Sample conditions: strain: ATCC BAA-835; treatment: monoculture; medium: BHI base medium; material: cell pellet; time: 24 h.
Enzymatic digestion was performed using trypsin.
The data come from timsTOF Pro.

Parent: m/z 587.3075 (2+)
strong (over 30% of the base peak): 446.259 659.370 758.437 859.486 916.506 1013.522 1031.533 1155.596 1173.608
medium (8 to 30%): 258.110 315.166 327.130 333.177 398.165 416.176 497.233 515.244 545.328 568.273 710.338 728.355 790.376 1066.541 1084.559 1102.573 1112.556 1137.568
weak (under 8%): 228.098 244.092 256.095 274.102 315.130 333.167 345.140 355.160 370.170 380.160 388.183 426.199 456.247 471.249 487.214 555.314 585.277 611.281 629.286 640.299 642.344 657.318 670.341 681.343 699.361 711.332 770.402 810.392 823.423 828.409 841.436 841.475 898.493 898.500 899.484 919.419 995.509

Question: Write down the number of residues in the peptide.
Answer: The peptide is 12 residues long.

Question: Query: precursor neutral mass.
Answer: 1172.600 Da = 2 × (m/z − 1.00728).

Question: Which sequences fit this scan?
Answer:
  AADGTVNVLEGK, very strong, 99%

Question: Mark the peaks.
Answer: int. ADG (244.09); b3+ (258.11); int. DGT (274.10); b4+ (315.13); y3-H2O+ (315.17); y3+ (333.18); int. ADGT (345.14); a5+ (388.18); b5-H2O+ (398.17); b5+ (416.18); y4+ (446.26); int. NVLE (456.25); b6-H2O+ (497.23); b6+ (515.24); y5+ (545.33); b7-H2O+ (611.28); b7+ (629.29); y6-NH3+ (642.34); y6+ (659.37); b8-H2O+ (710.34); b8-NH3+ (711.33); b8+ (728.36); y7+ (758.44); b9-H2O+ (823.42); b9+ (841.44); y8-H2O+ (841.48); y8+ (859.49); y9-H2O+ (898.50); y9-NH3+ (899.48); y9+ (916.51); y10-H2O+ (1013.52); y10+ (1031.53); y11-H2O+ (1084.56); y11+ (1102.57); p+ (1173.61)

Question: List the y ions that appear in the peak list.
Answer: y3, y4, y5, y6, y7, y8, y9, y10 and y11.